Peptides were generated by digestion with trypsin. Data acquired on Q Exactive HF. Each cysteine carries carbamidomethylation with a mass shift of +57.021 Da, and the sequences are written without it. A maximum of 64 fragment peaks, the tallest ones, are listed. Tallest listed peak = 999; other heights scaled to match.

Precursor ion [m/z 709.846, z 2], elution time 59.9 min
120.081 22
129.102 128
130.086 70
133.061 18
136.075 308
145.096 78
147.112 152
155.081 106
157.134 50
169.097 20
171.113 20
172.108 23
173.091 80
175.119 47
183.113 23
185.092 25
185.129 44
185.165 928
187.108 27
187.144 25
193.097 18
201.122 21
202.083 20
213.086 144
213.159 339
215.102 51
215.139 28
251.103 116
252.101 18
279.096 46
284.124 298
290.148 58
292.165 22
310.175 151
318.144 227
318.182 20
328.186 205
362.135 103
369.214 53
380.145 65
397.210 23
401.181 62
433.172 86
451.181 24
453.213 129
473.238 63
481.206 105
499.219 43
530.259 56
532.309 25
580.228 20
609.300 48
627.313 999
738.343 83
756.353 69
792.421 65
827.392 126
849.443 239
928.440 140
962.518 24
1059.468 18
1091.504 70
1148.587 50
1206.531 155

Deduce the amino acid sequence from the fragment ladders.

The precursor at m/z 709.846, charge 2+, has a neutral mass of 1417.677 Da.

Take water plus a proton (19.018) as the start and read the y series from the C-terminus:
y1 147.112: +128.094 = K
y2 310.175: +163.063 = Y
y3 473.238: +163.063 = Y
y4 530.259: +57.021 = G
y5 627.313: +97.054 = P
y6 756.353: +129.040 = E
y7 827.392: +71.039 = A
y8 928.440: +101.048 = T
y9 1091.504: +163.064 = Y
y10 1206.531: +115.027 = D
From the last y ion up to MH+: 212.15 = a gap that may be L/I + V (this step gives no order)

The b series goes from the N-terminus, and its starting value is a proton (1.007):
b2 213.159: +212.152 = a gap that may be L/I + V (this step gives no order)
b3 328.186: +115.027 = D

Result: {212.152}DYTAEPGYYK, incomplete where a mass is shown.

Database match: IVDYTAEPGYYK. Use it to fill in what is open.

212.152: IV, 212.152 by calculation
Whole peptide: calculated 1417.677 Da, measured 1417.677.

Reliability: secure, 99%
Ions assigned: 129.10 is y1-H2O; 130.09 is y1-NH3; 136.08 is imm(Y); 145.10 is int. TA-CO; 147.11 is y1; 155.08 is int. PG; 173.09 is int. TA; 185.17 is a2; 187.11 is int. VD-CO; 213.16 is b2; 215.10 is int. VD; 251.10 is int. DY-CO; 279.10 is int. DY; 284.12 is int. EPG; 292.17 is y2-H2O; 310.18 is y2; 318.14 is int. PGY; 328.19 is b3; 362.14 is int. DYT-H2O; 380.15 is int. DYT; 451.18 is int. DYTA; 473.24 is y3; 481.21 is int. PGYY; 530.26 is y4; 627.31 is y5; 738.34 is y6-H2O; 756.35 is y6; 827.39 is y7; 928.44 is y8; 1091.50 is y9; 1206.53 is y10